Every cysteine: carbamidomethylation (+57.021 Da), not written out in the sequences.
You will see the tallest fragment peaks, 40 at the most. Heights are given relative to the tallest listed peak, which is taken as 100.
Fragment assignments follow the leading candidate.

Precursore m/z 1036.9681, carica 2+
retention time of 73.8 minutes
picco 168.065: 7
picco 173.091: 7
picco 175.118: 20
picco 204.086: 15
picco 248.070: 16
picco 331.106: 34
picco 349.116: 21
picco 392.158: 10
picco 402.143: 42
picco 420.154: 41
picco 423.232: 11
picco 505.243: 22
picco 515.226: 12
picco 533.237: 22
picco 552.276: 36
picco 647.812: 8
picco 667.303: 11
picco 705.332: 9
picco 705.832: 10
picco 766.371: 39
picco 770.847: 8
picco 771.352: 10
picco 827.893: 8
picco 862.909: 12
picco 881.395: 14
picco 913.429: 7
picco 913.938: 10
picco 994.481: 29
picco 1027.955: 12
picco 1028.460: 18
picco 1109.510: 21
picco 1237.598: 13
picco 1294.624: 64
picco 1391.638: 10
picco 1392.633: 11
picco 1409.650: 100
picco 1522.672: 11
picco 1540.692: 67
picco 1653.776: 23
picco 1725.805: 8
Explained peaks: y1+ +R 175.118, y3+ +TF 423.232, y4+ +E 552.276, y5+ +D 667.303, y6+ +V 766.371, y7+ +D 881.395, y8+ +L 994.481, y9+ +D 1109.510, y10+ +K 1237.598, y11+ +G 1294.624, y11++ 647.812, y12+ +N[Deamidated] 1409.650, y12++ 705.332, y13+ +M 1540.692, y13++ 770.847, y14+ +L 1653.776, y15++ +A 862.909, y16++ +T 913.429, b2+ +CS 248.070, b3+ +T 349.116, b4+ +A 420.154, b5+ +L 533.237, y12-H2O+ 1391.638, y12-NH3+ 1392.633, y13-H2O+ 1522.672, b3-H2O+ 331.106, b4-H2O+ 402.143, b5-H2O+ 515.226, a4+ 392.158, a5+ 505.243, precursor-H2O++ 1027.955, internal TA 173.091, y12++ isotope 705.832, y13++ isotope 771.352, y16++ isotope 913.938, precursor-H2O++ isotope 1028.460
Ranked matches:
  CSTALMN[Deamidated]GKDLDVDETFR, probability 99%
PTMs: deamidation on N7 | Calculated monoisotopic mass: 2071.9191 Da | Share of listed intensity explained: 95% | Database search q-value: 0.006 | Protein match: Sodium/potassium-transporting ATPase subunit alpha (A4LAB2) | Stretches of unproven order: C1-S2, T16-F17

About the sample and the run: The study covers Homo sapiens and Doryteuthis pealeii. The proteins had been digested by trypsin. Mass spectrometer: Orbitrap Exploris 480. Fragmentation method: HCD.